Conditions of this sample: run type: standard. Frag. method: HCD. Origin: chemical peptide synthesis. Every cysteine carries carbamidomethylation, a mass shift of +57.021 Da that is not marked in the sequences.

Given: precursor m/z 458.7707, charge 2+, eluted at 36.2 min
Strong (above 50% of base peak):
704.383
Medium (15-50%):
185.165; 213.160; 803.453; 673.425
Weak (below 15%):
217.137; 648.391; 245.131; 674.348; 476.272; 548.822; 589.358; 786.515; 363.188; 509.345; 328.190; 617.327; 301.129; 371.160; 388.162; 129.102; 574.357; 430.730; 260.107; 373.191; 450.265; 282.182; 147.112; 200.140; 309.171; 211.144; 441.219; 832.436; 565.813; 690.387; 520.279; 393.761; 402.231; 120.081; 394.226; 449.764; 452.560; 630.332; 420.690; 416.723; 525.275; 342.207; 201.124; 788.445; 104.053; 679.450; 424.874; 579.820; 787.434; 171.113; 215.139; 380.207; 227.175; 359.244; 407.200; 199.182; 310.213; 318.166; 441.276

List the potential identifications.
LVDLLSEK, 0.99

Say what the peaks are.
* 129.102 = y1-H2O
* 147.112 = y1
* 185.165 = a2
* 199.182 = internal-LL-CO
* 201.124 = internal-LS
* 213.160 = b2
* 227.175 = internal-LL
* 328.190 = b3
* 363.188 = y3
* 402.231 = y7++
* 441.276 = b4
* 449.764 = parent-H2O++
* 450.265 = parent-NH3++
* 476.272 = y4
* 589.358 = y5
* 704.383 = y6
* 803.453 = y7

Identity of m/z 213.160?
m/z 213.160 is identified as b2, representing the first 2 residues (LV), charge 1+.

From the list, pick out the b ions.
b2, b3 and b4.